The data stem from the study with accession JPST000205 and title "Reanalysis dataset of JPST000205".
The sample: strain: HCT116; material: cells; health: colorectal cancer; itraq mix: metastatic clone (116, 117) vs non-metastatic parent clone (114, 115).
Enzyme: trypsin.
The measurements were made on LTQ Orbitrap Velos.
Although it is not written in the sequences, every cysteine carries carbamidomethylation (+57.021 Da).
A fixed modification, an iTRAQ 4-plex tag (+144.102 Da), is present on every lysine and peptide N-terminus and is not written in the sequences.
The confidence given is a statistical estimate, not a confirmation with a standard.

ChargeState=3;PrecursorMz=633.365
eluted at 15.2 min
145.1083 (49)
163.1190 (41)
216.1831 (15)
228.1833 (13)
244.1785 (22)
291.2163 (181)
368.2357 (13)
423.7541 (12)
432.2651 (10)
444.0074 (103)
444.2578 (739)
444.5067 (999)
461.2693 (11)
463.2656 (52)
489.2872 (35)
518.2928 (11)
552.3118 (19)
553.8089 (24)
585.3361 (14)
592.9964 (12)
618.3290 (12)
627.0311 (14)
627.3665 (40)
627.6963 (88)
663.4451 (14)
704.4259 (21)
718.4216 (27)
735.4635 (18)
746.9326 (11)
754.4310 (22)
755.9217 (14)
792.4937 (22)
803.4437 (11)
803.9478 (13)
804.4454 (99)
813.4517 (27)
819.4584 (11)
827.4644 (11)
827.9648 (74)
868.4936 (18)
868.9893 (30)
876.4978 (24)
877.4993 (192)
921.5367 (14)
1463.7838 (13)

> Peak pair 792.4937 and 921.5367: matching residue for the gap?
It works out to 129.0430, which fits glutamate (E) (residue mass 129.0426).

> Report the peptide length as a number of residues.
Peptide length = 11 residues.

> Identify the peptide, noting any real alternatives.
VFKEENQKGDK
Match confidence: 0.99

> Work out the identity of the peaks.
- 145.1083: tag ion
- 216.1831: a1
- 244.1785: b1
- 291.2163: y1
- 368.2357: y4^2+
- 423.7541: y5-NH3^2+
- 432.2651: y5^2+
- 461.2693: b5^2+
- 463.2656: y3
- 489.2872: y6^2+
- 518.2928: b6^2+
- 552.3118: y10^3+
- 553.8089: y7^2+
- 618.3290: y8^2+
- 627.3665: p-H2O^3+
- 627.6963: p-NH3^3+
- 663.4451: b3
- 718.4216: b8^2+
- 735.4635: y4
- 746.9326: b9^2+
- 754.4310: y9^2+
- 792.4937: b4
- 804.4454: b10^2+
- 819.4584: y10-NH3^2+
- 827.9648: y10^2+
- 921.5367: b5